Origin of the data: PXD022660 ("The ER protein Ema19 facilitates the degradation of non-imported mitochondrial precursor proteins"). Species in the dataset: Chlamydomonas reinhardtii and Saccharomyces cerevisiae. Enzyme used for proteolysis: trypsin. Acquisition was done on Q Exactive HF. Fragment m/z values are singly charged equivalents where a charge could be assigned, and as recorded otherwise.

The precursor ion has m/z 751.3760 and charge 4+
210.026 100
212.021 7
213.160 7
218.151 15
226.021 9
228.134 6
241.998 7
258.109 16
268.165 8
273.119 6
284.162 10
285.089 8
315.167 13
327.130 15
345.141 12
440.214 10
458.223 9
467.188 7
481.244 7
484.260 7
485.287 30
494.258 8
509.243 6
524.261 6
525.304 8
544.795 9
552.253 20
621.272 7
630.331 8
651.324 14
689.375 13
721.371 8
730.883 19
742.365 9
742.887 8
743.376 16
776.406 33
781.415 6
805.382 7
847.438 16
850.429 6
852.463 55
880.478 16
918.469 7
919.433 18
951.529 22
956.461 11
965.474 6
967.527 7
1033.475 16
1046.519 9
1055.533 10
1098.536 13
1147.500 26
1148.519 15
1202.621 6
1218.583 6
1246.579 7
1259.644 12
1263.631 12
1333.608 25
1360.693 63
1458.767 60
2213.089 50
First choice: SSTSLSNLPAVKEQQVSVNNNSSHFEAK (confidence 90%)
Modifications: none | Monoisotopic mass: 3001.4741 Da | Error: +0.3 ppm | Backbone bonds with an ion: 9 of 27 | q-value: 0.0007 | Source protein: ATP-dependent bile acid permease (YBT1, P32386) | Location: 952-979 | Species: Saccharomyces cerevisiae | Residues the ladder does not order: S1-L8, P9-V16, S22-H24, F25-E26, A27-K28
Fragment assignments:
210.026 100 unassigned
212.021 7 unassigned
213.160 7 unassigned
218.151 15 y2
226.021 9 unassigned
228.134 6 unassigned
241.998 7 unassigned
258.109 16 b3-H2O
268.165 8 PAV internal
273.119 6 unassigned
284.162 10 unassigned
285.089 8 unassigned
315.167 13 LSN internal
327.130 15 unassigned
345.141 12 b4-H2O
440.214 10 unassigned
458.223 9 b5-H2O
467.188 7 unassigned
481.244 7 unassigned
484.260 7 unassigned
485.287 30 unassigned
494.258 8 y4
509.243 6 unassigned
524.261 6 unassigned
525.304 8 PAVKE internal
544.795 9 unassigned
552.253 20 unassigned
621.272 7 unassigned
630.331 8 unassigned
651.324 14 unassigned
689.375 13 unassigned
721.371 8 unassigned
730.883 19 unassigned
742.365 9 unassigned
742.887 8 unassigned
743.376 16 unassigned
776.406 33 unassigned
781.415 6 unassigned
805.382 7 y7
847.438 16 unassigned
850.429 6 unassigned
852.463 55 unassigned
880.478 16 unassigned
918.469 7 unassigned
919.433 18 y8
951.529 22 unassigned
956.461 11 unassigned
965.474 6 unassigned
967.527 7 unassigned
1033.475 16 y9
1046.519 9 unassigned
1055.533 10 unassigned
1098.536 13 y20-NH3(2+)
1147.500 26 y10
1148.519 15 unassigned
1202.621 6 unassigned
1218.583 6 unassigned
1246.579 7 y11
1259.644 12 unassigned
1263.631 12 unassigned
1333.608 25 y12
1360.693 63 unassigned
1458.767 60 unassigned
2213.089 50 y20